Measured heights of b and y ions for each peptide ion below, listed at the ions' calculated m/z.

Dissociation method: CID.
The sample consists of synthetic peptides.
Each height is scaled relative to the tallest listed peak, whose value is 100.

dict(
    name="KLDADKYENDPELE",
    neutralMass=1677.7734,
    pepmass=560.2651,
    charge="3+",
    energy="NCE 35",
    x=np.array([179.110,242.186,261.145,272.142,336.190,357.213,390.187,428.250,482.243,487.240,539.264,543.277,568.759,596.778,602.267,626.272,645.304,671.372,709.825,716.310,719.304,775.846,834.436,845.352,963.478,1008.416,1077.521,1192.548,1418.643]),
    int=np.array([1,1,18,1,1,1,1,1,2,6,6,3,1,10,1,1,1,1,100,1,1,4,1,1,1,1,1,1,1]),
    ann=["b3^2+","b2","y2","b5^2+","b6^2+","b3","y3","b4","b8^2+","y4","b9^2+","b5","y9^2+","b10^2+","y5","y10^2+","b11^2+","b6","b12^2+","y6","y12^2+","y13^2+","b7","y7","b8","y8","b9","b10","b12"]
)

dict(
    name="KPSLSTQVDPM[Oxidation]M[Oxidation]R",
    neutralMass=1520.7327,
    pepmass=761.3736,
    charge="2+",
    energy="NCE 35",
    x=np.array([226.155,313.187,322.154,421.243,426.271,469.190,478.756,513.303,527.282,566.242,600.800,605.284,614.351,648.800,674.318,681.269,697.326,742.409,780.338,841.478,908.396,956.505,1009.444,1053.557,1096.476,1200.593,1209.560,1296.592,1347.628,1393.645]),
    int=np.array([2,1,1,1,2,1,1,2,1,76,1,1,3,1,1,6,47,5,3,6,2,100,3,1,4,1,1,5,1,1]),
    ann=["b2","b3","y2","b8^2+","b4","y3","b9^2+","b5","b10^2+","y4","b11^2+","y10^2+","b6","y11^2+","b12^2+","y5","y12^2+","b7","y6","b8","y7","b9","y8","b10","y9","b11","y10","y11","b12","y12"]
)

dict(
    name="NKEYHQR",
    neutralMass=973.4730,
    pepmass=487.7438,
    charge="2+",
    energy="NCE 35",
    x=np.array([175.119,243.145,268.129,302.154,303.178,372.188,430.722,440.236,535.251,603.300,672.310,732.342,800.369,860.437]),
    int=np.array([10,20,5,1,15,24,43,29,9,79,15,100,7,1]),
    ann=["y1","b2","b4^2+","y4^2+","y2","b3","y6^2+","y3","b4","y4","b5","y5","b6","y6"]
)